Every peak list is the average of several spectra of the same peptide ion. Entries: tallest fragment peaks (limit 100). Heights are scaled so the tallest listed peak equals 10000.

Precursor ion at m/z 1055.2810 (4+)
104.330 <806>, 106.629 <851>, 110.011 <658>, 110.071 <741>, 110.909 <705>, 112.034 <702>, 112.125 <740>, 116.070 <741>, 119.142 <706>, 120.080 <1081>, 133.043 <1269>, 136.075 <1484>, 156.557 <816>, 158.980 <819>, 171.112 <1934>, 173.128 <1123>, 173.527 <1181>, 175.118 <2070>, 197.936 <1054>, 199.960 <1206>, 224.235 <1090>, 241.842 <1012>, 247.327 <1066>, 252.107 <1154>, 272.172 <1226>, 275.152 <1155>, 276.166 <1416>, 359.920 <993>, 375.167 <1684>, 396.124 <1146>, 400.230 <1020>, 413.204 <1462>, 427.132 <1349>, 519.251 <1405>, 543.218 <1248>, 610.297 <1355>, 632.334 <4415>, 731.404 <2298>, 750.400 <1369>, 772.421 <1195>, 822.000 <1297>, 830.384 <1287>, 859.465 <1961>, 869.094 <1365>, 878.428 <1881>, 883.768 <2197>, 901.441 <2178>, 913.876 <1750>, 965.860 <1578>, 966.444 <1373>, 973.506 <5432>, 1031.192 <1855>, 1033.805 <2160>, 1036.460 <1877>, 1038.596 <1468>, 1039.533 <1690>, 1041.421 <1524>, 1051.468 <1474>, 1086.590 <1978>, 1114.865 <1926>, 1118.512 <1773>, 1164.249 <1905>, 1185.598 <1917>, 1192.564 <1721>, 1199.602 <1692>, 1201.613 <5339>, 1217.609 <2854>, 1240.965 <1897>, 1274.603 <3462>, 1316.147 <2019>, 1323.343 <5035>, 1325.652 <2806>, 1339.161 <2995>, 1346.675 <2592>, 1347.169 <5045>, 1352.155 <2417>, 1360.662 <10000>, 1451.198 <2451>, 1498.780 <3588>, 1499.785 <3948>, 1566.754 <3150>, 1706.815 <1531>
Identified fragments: 175.118 = y1; 276.166 = y2; 519.251 = y4; 632.334 = y5; 731.404 = y6; 859.465 = y7; 973.506 = y8; 1086.590 = y9; 1201.613 = y10; 1498.780 = y13; 252.107 = b2; 1274.603 = b22^2; 883.768 = b23^3; 1360.662 = b24^2; 1566.754 = b28^2; 1325.652 = y24-H2O^2; 1316.147 = b23-H2O^2; 1352.155 = b24-NH3^2; 1451.198 = b26-NH3^2; 413.204 = int PTVD; 110.071 = immonium H; 1499.785 = y13 isotope
Candidate sequences:
  NHEEEVNTLRSQLGDRLNVEVDTAPTVDLNQVLNETR (good)
Bonds covered: 13 of 36
Source protein: Keratin, type I cuticular Ha4 (KRT34, O76011)
Location: 193-229
Organism: Homo sapiens
Order not fixed by the main ion series: N1-H2, E3-D22, P25-V27, N34-E35

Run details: The analysed material came from Homo sapiens. Fragmentation was carried out by HCD.